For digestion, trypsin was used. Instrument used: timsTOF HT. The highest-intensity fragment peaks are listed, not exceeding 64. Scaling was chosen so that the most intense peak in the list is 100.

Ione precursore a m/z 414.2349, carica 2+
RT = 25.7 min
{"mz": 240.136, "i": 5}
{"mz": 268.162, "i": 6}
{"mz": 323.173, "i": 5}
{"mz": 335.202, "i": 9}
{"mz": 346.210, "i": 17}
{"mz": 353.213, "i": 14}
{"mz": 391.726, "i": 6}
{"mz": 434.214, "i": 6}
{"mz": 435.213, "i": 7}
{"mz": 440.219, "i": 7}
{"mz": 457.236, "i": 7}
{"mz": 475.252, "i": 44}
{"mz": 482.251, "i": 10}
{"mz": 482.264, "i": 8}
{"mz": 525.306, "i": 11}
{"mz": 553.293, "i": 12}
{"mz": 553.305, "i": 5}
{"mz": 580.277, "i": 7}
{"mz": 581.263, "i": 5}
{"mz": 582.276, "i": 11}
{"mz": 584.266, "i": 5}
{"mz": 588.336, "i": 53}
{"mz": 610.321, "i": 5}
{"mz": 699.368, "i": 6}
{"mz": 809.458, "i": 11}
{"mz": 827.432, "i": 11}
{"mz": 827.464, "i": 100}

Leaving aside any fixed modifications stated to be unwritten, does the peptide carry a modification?
Yes. Present: cyclisation to pyroglutamate on the N-terminus.

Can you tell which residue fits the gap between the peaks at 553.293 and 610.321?
Gap 57.028: glycine (G), residue mass 57.021.

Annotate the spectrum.
y4 346.210
y5 +E 475.252
y6 +L 588.336
b2 +(-17.03)-QK 240.136
b4 +LE 482.264
b5 +A 553.293
b6 +G 610.321
y5-H2O 457.236
a5 525.306
parent 827.464

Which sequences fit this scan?
(-17.03)-QKLEAGAK
Confidence in the match: 99%

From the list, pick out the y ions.
y4, y5 and y6.